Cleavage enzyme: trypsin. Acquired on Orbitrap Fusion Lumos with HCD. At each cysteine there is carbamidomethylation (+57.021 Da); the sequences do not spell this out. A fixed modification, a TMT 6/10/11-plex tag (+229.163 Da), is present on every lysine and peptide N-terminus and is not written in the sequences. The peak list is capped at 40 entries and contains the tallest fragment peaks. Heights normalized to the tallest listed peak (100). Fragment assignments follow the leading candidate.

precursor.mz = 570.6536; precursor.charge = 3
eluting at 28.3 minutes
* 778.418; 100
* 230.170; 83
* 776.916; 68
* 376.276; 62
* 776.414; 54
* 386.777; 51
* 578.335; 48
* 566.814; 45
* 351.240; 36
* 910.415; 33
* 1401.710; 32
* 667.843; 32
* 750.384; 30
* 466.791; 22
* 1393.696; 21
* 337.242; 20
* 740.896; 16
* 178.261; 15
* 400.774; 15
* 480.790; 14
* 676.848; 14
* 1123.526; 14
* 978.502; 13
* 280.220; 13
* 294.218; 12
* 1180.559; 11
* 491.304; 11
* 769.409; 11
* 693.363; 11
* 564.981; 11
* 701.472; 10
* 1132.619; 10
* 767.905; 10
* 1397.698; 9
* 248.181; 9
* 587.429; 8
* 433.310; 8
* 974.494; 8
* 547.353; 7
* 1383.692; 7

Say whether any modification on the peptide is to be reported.
No modification to report.

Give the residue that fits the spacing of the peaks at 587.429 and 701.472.
Observed difference: 114.043. Matching residue: asparagine (N). Residue mass: 114.043.

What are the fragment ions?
{"230.170": "whole tag", "294.218": "b(1)++", "351.240": "b(2)++", "376.276": "y(1)", "400.774": "b(3)++", "480.790": "b(4)++", "491.304": "y(2)", "564.981": "prec-NH3+++", "566.814": "b(6)++", "578.335": "y(3)", "587.429": "b(1)", "667.843": "b(8)++", "693.363": "y(4)", "701.472": "b(2)", "750.384": "y(5)", "910.415": "y(6)", "1123.526": "y(8)", "1132.619": "b(6)"}

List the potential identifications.
  KNVCGDSDK: 99%

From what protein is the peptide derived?
T-complex protein 1 subunit zeta (Cct6a, G3I2M1), residues 279 to 287; it is shared, with other genes numbering 1.